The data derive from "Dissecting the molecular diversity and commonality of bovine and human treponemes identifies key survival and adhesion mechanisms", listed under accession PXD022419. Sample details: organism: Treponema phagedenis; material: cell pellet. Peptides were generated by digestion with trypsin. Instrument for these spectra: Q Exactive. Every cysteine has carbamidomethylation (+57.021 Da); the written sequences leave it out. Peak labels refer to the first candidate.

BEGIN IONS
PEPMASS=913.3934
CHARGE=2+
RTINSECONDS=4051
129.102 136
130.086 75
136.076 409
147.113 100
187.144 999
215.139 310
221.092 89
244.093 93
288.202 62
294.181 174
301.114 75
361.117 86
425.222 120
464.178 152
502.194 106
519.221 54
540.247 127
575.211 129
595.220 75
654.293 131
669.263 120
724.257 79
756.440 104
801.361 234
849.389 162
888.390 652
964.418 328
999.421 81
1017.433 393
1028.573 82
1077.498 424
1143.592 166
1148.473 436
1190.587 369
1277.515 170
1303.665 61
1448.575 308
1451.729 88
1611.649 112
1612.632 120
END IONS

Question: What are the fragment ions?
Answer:
m/z 187.144: a2
m/z 888.390: y7
m/z 1148.473: y9
m/z 136.076: immonium Y
m/z 1017.433: y8
m/z 215.139: b2
m/z 1448.575: y12
m/z 801.361: y6
m/z 294.181: y2
m/z 1277.515: y10
m/z 464.178: YGNE internal
m/z 129.102: y1-H2O
m/z 654.293: y5
m/z 540.247: y4
m/z 425.222: y3
m/z 1611.649: y13
m/z 147.113: y1
m/z 244.093: NE internal
m/z 221.092: YG internal
m/z 361.117: NDM internal
m/z 999.421: y8-H2O
m/z 130.086: y1-NH3
m/z 301.114: GNE internal

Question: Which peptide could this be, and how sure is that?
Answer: TIYGNEMESFNDMFK (very strong)
Probable second peptide in the scan: STGEFLLIDEVSGGNMR (2+, m/z 912.94): y8 849.389, y9 964.418, y10 1077.498, y11 1190.587, y12 1303.665